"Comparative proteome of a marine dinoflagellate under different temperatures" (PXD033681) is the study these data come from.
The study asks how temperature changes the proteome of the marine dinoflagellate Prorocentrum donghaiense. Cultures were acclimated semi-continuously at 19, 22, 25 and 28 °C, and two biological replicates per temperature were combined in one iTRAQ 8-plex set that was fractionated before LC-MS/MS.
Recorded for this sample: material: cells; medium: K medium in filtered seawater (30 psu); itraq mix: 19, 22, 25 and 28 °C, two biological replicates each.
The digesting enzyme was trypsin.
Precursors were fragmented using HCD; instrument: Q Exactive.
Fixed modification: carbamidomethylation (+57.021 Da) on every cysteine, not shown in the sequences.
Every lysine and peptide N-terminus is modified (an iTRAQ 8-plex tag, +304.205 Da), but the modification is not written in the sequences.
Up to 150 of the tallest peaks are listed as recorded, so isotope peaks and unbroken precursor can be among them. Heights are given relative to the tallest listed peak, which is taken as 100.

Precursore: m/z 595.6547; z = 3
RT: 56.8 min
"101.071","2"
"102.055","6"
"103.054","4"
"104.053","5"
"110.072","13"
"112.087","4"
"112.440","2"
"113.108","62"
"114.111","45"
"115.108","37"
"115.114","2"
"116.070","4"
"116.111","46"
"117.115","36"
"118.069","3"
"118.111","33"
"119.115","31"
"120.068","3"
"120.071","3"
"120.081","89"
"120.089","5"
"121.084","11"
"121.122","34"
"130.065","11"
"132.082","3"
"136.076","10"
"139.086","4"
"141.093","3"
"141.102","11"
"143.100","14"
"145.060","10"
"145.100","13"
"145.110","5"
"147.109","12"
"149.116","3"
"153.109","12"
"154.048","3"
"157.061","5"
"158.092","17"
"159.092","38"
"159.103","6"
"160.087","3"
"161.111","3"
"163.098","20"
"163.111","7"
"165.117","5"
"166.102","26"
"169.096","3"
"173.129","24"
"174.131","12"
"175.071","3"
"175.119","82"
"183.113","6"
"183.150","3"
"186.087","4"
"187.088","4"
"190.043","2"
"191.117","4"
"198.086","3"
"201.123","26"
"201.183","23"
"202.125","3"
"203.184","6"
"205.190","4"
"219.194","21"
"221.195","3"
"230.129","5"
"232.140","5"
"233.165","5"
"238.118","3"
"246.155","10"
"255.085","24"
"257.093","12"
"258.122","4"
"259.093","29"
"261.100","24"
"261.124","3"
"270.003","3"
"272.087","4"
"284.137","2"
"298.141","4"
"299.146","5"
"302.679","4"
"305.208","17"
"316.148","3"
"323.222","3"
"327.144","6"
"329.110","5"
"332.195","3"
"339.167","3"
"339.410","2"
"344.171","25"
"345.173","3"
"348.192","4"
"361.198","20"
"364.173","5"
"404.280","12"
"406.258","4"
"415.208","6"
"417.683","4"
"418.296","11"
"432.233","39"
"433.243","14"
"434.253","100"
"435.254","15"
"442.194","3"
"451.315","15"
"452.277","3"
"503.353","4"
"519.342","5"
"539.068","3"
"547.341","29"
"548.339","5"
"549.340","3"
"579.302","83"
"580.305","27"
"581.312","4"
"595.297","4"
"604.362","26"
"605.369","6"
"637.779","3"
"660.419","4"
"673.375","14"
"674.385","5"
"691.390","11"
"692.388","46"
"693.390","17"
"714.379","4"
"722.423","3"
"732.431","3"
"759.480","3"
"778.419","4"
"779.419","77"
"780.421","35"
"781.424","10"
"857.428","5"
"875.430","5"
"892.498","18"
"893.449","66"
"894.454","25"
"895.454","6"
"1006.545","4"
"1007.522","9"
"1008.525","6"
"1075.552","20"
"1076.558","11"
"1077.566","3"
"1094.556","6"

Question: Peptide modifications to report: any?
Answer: No modification to report.

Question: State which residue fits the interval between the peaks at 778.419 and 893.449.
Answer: The gap equals 115.030 and corresponds to aspartate (D), which has a residue mass of 115.027.

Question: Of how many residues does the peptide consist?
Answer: Residue count: 13.

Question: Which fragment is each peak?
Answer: 175.119 y1; 361.198 y2; 432.233 y3; 579.302 y4; 692.388 y5; 779.419 y6; 892.498 y7; 1007.522 y8; 1094.556 y9; 434.253 b1; 547.341 b2; 604.362 b3; 691.390 b4; 778.419 b5; 893.449 b6; 1006.545 b7; 158.092 y1-NH3; 344.171 y2-NH3; 415.208 y3-NH3; 673.375 b4-H2O; 875.430 b6-H2O; 1075.552 b8-H2O; 406.258 a1; 519.342 a2; 145.060 int. GS; 157.061 int. SS-H2O; 173.129 int. LS-CO; 175.071 int. SS; 183.113 int. LS-H2O; 201.123 int. LS; 230.129 int. AW-CO; 258.122 int. AW; 298.141 int. SDL-H2O; 316.148 int. SDL; 332.195 int. LFA; 345.173 int. LGSS; 348.192 int. SLF; 102.055 imm. E; 112.087 imm. R-NH3; 159.092 imm. W; 113.108 reporter ion; 114.111 reporter ion; 115.108 reporter ion; 115.114 reporter ion; 116.111 reporter ion; 117.115 reporter ion; 118.111 reporter ion; 119.115 reporter ion; 121.122 reporter ion; 202.125 int. LS M+1; 435.254 b1 M+1; 580.305 y4 M+1; 581.312 y4 M+2; 605.369 b3 M+1; 693.390 y5 M+1; 780.421 y6 M+1; 781.424 y6 M+2; 894.454 b6 M+1; 895.454 b6 M+2; 1008.525 y8 M+1; 1076.558 b8-H2O M+1; 1077.566 b8-H2O M+2

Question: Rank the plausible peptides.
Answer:
1. ELGSSDLSLFAWR (confident, 99%)

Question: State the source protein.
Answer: 25S rRNA (uridine-N(3))-methyltransferase BMT5-like domain-containing protein (PCOR1329_LOCUS56815, A0ABN9VDF7, Prorocentrum cordatum), residues 143 to 155.

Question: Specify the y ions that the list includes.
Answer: y1, y2, y3, y4, y5, y6, y7, y8 and y9.

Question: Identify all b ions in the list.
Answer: b1, b2, b3, b4, b5, b6 and b7.